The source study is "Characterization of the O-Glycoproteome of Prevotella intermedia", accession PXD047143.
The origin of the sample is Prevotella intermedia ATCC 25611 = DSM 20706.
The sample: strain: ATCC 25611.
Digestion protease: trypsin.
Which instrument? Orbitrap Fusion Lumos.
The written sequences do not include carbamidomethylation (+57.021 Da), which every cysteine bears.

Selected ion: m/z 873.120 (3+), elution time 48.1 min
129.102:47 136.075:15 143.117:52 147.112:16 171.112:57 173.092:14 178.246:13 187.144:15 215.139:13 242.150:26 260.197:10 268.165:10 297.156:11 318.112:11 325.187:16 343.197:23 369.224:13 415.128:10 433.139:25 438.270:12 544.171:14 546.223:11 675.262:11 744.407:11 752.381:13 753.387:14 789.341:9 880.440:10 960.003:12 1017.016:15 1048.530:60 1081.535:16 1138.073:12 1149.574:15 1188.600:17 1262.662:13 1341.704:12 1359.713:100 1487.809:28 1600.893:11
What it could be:
1. GLATLEDGMEIKPLTPAQYEEALK (confidence 0.99)
Modifications: none
Calculated mass: 2616.3357 Da
Intensity explained: 86%
Backbone bonds with an ion: 15 of 23
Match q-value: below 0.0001
Neutral mass: 2616.338 Da
Annotated peaks:
129.102 47 y1-H2O+
136.075 15 Imm-Y
143.117 52 a2+
147.112 16 y1+
171.112 57 b2+
173.092 14 int(AT)
178.246 13 ?
187.144 15 int(TL-CO)
215.139 13 int(TL)
242.150 26 b3+
260.197 10 y2+
268.165 10 ?
297.156 11 int(PAQ)
318.112 11 int(GME)
325.187 16 b4-H2O+
343.197 23 b4+
369.224 13 ?
415.128 10 ?
433.139 25 int(EDGM)
438.270 12 b5-H2O+
544.171 14 ?
546.223 11 ?
675.262 11 ?
744.407 11 y13++
752.381 13 y6+
753.387 14 ?
789.341 9 ?
880.440 10 y7+
960.003 12 ?
1017.016 15 y18++
1048.530 60 y9+
1081.535 16 y19++
1138.073 12 y20++
1149.574 15 y10+
1188.600 17 y21++
1262.662 13 y11+
1341.704 12 y12-H2O+
1359.713 100 y12+
1487.809 28 y13+
1600.893 11 y14+